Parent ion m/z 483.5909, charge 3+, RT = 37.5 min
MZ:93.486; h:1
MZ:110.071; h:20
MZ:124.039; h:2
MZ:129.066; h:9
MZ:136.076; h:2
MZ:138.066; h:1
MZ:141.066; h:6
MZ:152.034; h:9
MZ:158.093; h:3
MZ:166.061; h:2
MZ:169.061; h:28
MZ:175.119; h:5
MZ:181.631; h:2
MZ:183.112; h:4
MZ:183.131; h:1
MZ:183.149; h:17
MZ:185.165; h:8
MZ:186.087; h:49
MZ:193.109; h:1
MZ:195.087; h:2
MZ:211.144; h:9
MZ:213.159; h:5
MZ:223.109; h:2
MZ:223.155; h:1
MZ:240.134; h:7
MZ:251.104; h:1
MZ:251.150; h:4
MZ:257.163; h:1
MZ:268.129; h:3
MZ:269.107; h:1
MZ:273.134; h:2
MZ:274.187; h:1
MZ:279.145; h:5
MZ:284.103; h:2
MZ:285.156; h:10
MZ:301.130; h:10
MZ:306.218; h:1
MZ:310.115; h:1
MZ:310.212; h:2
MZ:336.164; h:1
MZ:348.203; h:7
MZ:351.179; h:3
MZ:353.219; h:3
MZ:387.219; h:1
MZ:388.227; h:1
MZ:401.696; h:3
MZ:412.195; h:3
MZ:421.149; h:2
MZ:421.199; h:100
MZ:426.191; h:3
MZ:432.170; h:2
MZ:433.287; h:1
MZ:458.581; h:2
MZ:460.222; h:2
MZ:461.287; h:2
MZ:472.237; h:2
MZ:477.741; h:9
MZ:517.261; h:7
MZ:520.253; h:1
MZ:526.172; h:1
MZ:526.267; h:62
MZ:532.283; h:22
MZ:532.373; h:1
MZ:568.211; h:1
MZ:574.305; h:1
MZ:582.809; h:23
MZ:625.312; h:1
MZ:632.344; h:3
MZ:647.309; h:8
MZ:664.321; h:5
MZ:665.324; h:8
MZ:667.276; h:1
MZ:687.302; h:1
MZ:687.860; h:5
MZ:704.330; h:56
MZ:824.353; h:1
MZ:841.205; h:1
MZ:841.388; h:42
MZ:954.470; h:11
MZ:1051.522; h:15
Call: GQVLPIHGDGSNVR (confidence 99%)
Chemical formula: C61H101N21O20
Monoisotopic mass: 1447.7532 Da
Precursor mass error: -1.6 ppm
Intensity explained: 82%
Backbone bonds with an ion: 11 of 13
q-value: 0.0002
From protein: Trifunctional UDP-glucose 4,6-dehydratase/UDP-4-keto-6-deoxy-D-glucose 3,5-epimerase/UDP-4-keto-L-rhamnose-reductase RHM1 (RHM1, Q9SYM5)
Location: 210-223
Protein's organism: Arabidopsis thaliana
Precursor neutral mass: 1447.751 Da
Order not shown by the fragments: G1-Q2, G10-S11
Marked peaks:
- imm H, 110.071
- a2, 158.093
- b2-NH3, 169.061
- y1, 175.119
- internal LP-CO, 183.149
- internal VL-CO, 185.165
- b2, 186.087
- internal HG, 195.087
- internal LP, 211.144
- internal VL, 213.159
- internal IH-CO, 223.155
- internal IH, 251.150
- a3, 257.163
- b3-NH3, 268.129
- y2, 274.187
- b3, 285.156
- internal HGD, 310.115
- internal VLP, 310.212
- internal PIH, 348.203
- y3, 388.227
- y8-H2O²⁺, 412.195
- y8²⁺, 421.199
- internal LPIH, 461.287
- y9²⁺, 477.741
- y10-H2O²⁺, 517.261
- internal PIHGD, 520.253
- y10²⁺, 526.267
- y5, 532.283
- y11²⁺, 582.809
- y12²⁺, 632.344
- y6, 647.309
- y7-NH3, 687.302
- y13-NH3²⁺, 687.860
- y7, 704.330
- y8, 841.388
- y9, 954.470
- y10, 1051.522

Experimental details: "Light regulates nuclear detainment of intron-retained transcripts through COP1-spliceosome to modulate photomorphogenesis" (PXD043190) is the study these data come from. Species of origin: Arabidopsis thaliana. Immunoprecipitation of tagged DCS proteins, on-bead Lys-C/trypsin digestion, StageTip cleanup; Easy-nLC 1200 with a 35 cm C18 column, 75 min gradient; Orbitrap Eclipse DDA with HCD fragmentation and ion-trap MS2. Recorded for this sample: genotype: DCS3 overexpression (HA tag); treatment: immunoprecipitation bait DCS3 (HA tag). The sample was digested using trypsin. The peptide ions were fragmented by HCD.